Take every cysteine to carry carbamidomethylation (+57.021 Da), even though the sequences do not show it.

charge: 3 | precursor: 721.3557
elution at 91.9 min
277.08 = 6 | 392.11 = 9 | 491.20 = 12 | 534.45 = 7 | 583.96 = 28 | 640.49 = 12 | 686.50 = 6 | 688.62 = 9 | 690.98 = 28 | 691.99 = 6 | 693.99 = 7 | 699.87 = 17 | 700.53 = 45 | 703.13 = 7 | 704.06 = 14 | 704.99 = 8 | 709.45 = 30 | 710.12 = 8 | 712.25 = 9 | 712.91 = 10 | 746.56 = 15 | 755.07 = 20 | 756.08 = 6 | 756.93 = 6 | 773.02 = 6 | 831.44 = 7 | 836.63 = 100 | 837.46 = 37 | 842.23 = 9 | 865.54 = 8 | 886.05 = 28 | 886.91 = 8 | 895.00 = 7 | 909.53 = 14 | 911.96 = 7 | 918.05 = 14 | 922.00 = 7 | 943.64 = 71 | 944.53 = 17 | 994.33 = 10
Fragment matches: y8 (831.44), y10++ +VH (534.45), y11++ +V (583.96), y12++ +L (640.49), y13++ +T (690.98), y14++ +Q (755.07), y15++ +Y (836.63), y16++ +V (886.05), y17++ +D (943.64), b2 +M[Oxidation]E (277.08), b3 +D (392.11), b4 +V (491.20), b18++ (994.33)
First choice: M[Oxidation]EDVYQTLVVHGQVLDSGR (high, 99%)
Theoretical neutral mass: 2161.0474 Da
Precursor mass error: -1.0 ppm
Matched intensity: 50%
Organism: Mus musculus
Measured neutral mass: 2161.045 Da

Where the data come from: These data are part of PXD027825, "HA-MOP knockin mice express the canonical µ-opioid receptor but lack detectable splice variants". This one is from Mus musculus. Sample conditions: material: brain HA immunoprecipitate, HA-MOP gel band; genotype: HA-MOP knock-in (HA-tagged Oprm1); treatment: morphine; dose: 30 mg/kg i.p; time: 30 min; extract: anti-HA immunoprecipitation, in-gel tryptic digest. Cleaved with trypsin. Note that the data were acquired on LTQ Orbitrap Velos with CID fragmentation. Fragment m/z values are accurate only to about 0.5.